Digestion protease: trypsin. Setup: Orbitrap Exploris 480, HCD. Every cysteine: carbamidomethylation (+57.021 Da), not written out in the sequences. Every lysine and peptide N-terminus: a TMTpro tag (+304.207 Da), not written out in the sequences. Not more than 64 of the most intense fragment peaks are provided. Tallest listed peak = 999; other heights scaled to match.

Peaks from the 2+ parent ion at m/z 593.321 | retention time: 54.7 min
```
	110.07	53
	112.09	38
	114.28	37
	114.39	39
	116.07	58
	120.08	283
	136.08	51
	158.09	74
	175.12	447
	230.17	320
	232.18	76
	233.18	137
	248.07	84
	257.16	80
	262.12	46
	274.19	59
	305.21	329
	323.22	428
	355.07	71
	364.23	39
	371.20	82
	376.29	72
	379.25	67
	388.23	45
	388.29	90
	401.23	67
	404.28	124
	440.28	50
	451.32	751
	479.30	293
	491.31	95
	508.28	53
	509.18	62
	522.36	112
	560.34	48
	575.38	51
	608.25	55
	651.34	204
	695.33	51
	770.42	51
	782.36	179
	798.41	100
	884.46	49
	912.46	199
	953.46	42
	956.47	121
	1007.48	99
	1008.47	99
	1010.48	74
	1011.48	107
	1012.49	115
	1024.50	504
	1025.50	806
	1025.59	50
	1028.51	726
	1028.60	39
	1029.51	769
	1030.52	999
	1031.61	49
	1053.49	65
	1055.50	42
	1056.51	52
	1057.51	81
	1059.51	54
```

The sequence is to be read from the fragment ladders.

Charge 2+ and m/z 593.321 put the neutral mass of the precursor at 1184.627 Da.

y ions: C-terminus first, starting mass water plus a proton (19.018):
y1 175.12: +156.10 = R
y2 274.19: +99.07 = V
y3 388.23: +114.04 = N
y5 695.33: +307.10 = perhaps C(+57.02) + F (order unknown)
y6 782.36: +87.03 = S
MH+ - last y ion: 403.27 = V with the terminal +304.21

For the b series, read from the N-terminus and start from a proton (1.007):
b1 404.28: +403.27 = V with the terminal +304.21
b2 491.31: +87.03 = S
b3 651.34: +160.03 = C(+57.02)
b4 798.41: +147.07 = F
b5 912.46: +114.05 = N
Step from the last b ion to MH+ less water: 255.16 = perhaps R + V (order unknown)

It matches VSCFNVR, which is 1184.630 Da by calculation.

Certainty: 99%
Matched peaks: 112.09 [immonium R-NH3] | 120.08 [immonium F] | 158.09 [y1-NH3+] | 175.12 [y1+] | 257.16 [y2-NH3+] | 274.19 [y2+] | 305.21 [tag ion] | 371.20 [y3-NH3+] | 376.29 [a1+] | 388.23 [y3+] | 404.28 [b1+] | 491.31 [b2+] | 651.34 [b3+] | 695.33 [y5+] | 770.42 [a4+] | 782.36 [y6+] | 798.41 [b4+] | 884.46 [a5+] | 912.46 [b5+]